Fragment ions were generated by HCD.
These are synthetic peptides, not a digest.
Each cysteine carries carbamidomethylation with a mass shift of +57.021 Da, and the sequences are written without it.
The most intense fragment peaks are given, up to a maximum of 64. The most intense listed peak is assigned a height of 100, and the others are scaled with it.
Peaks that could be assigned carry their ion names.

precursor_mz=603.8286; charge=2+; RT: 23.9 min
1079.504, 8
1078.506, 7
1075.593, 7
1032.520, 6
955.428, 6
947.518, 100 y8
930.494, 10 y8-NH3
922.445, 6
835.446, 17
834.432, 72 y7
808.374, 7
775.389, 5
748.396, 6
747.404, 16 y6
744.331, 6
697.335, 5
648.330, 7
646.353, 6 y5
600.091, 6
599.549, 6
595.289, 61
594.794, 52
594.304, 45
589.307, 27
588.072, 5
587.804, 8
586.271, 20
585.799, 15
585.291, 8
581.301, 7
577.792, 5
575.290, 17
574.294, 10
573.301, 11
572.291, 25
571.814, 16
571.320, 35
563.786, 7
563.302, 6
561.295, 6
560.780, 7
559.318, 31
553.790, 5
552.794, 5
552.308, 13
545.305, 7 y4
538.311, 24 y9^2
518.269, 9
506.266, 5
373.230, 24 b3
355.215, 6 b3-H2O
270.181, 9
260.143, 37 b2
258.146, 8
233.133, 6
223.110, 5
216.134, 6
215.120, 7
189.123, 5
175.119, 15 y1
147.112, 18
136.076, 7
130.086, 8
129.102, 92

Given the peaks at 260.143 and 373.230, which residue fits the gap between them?
The step is 113.087; leucine or isoleucine (L/I) has residue mass 113.084 and matches it.

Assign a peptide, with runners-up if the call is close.
* MKISTTQIER (confidence 0.99)

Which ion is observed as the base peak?
Peak at m/z 947.518, assigned y8: the last 8 residues (ISTTQIER), charge 1+.

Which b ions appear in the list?
b2 and b3.

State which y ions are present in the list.
y1, y4, y5, y6, y7, y8 and y9.

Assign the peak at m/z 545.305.
The peak at m/z 545.305 is the ion y4, which here means the last 4 residues (QIER), charge 1+.